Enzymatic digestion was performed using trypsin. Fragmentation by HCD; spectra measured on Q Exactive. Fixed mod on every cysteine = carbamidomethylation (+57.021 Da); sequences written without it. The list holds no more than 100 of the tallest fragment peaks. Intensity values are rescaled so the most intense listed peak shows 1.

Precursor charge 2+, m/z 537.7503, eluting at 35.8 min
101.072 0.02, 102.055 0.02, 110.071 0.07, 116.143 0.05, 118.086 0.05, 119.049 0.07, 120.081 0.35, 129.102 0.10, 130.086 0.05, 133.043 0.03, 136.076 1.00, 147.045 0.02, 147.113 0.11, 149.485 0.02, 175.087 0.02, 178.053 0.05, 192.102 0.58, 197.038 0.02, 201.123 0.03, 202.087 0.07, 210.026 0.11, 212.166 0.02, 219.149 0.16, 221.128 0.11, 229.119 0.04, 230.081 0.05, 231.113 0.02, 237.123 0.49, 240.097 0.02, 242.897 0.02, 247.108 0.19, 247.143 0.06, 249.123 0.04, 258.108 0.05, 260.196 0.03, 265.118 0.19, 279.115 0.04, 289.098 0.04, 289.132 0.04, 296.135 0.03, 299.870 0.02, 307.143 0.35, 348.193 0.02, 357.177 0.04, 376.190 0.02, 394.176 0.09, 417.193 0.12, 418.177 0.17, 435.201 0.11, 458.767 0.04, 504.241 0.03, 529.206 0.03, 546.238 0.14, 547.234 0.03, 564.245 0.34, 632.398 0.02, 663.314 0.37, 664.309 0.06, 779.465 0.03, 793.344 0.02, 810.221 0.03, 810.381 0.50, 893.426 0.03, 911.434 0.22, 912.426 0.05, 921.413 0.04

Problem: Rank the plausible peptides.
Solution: YTFVEQCK (confidence 0.99)

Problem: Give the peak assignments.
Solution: 101.07: imm(Q) | 102.06: imm(E) | 120.08: imm(F) | 129.10: y1-H2O | 130.09: y1-NH3 | 133.04: imm(C(cam)) | 136.08: imm(Y) | 147.11: y1 | 201.12: internal-VE-CO | 219.15: internal-FV-CO | 221.13: internal-TF-CO | 229.12: internal-VE | 231.11: internal-TF-H2O | 237.12: a2 | 240.10: internal-EQ-H2O | 247.11: b2-H2O | 247.14: internal-FV | 249.12: internal-TF | 258.11: internal-EQ | 265.12: b2 | 289.10: internal-QC | 289.13: y2-H2O | 307.14: y2 | 348.19: internal-TFV | 357.18: internal-VEQ | 376.19: internal-FVE | 394.18: b3-H2O | 417.19: y3-H2O | 418.18: y3-NH3 | 435.20: y3 | 546.24: y4-H2O | 564.25: y4 | 663.31: y5 | 810.38: y6 | 893.43: y7-H2O | 911.43: y7

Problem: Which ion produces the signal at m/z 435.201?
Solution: Ion: y3. m/z: 435.201. Corresponds to the last 3 residues (QCK), charge 1+.

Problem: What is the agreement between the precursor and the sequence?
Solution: Calc. m/z 537.7499, error +0.8 ppm.

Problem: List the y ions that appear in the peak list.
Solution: y1, y2, y3, y4, y5, y6 and y7.